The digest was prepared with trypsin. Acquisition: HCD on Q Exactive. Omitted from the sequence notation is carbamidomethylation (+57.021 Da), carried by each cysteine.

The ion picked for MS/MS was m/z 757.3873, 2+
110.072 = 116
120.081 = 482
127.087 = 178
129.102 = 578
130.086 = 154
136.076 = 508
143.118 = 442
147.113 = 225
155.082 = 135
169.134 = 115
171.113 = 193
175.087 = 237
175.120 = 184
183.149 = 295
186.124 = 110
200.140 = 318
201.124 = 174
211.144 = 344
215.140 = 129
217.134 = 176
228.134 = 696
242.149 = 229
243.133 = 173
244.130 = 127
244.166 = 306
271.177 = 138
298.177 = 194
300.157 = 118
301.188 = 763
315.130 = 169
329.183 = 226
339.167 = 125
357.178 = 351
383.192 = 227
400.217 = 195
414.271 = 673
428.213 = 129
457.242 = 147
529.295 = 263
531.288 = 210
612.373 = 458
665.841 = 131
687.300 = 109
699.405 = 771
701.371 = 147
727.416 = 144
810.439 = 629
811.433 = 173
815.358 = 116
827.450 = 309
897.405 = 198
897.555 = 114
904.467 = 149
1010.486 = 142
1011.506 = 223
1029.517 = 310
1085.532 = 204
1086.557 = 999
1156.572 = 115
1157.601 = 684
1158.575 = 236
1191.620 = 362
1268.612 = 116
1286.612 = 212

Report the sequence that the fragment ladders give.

Precursor at m/z 757.3873 and 2+, hence neutral mass 1512.760 Da.

y series, read from the C-terminus, beginning at water plus a proton (19.018):
y1 147.113: +128.095 = K
y2 244.166: +97.053 = P
y3 301.188: +57.022 = G
y4 414.271: +113.083 = L/I
y5 529.295: +115.024 = D
y7 699.405: +170.110 = a gap that fits A + V, or G + L/I (order open)
y8 827.450: +128.045 = Q
y(n) 1029.517: +202.067 = a gap that fits A + M, or D + S (order open)
y(n) 1086.557: +57.040 = G
y(n) 1157.601: +71.044 = A
Delta mass, final y ion to intact peptide (MH+): 356.17 = unidentified residues

b ladder (N-terminus first), start = proton (1.007):
b(n) 228.134: +227.127 = a gap that fits A + R, or L/I + N, or Q + V (order open)
b(n) 357.178: +129.044 = E
b(n) 428.213: +71.035 = A
b(n) 687.300: +259.087 = a gap that fits C(+57.02) + V, or M + Q (order open)
b(n) 815.358: +128.058 = Q

Reading, N- to C-terminus: <gap 227.127>EAG<gap 202.067>Q<gap 170.110>DLGPK (unresolved stretches are given as masses). Mass does not tell L from I, so L stands for either.

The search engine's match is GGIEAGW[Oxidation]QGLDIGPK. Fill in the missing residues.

- GGI: calculated 227.127, observed 227.127
- W[Oxidation]: calculated 202.074, observed 202.067
- GL: calculated 170.106, observed 170.110
The whole peptide comes to 1512.757 Da, against 1512.760 measured.

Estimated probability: 0.90
Identified fragments:
m/z 127.087: int. GP-28
m/z 129.102: y1-18
m/z 130.086: y1-17
m/z 143.118: int. GI-28
m/z 147.113: y1
m/z 155.082: int. GP
m/z 171.113: int. GI
m/z 200.140: a3
m/z 215.140: int. IE-28
m/z 228.134: b3
m/z 243.133: int. IE
m/z 244.166: y2
m/z 300.157: int. GIE
m/z 301.188: y3
m/z 329.183: a4
m/z 339.167: b4-18
m/z 357.178: b4
m/z 383.192: int. DIGP
m/z 400.217: a5
m/z 414.271: y4
m/z 428.213: b5
m/z 529.295: y5
m/z 687.300: b7
m/z 699.405: y7
m/z 810.439: y8-17
m/z 815.358: b8
m/z 827.450: y8
m/z 1011.506: y9-18
m/z 1029.517: y9
m/z 1086.557: y10
m/z 1157.601: y11
m/z 1268.612: y12-18
m/z 1286.612: y12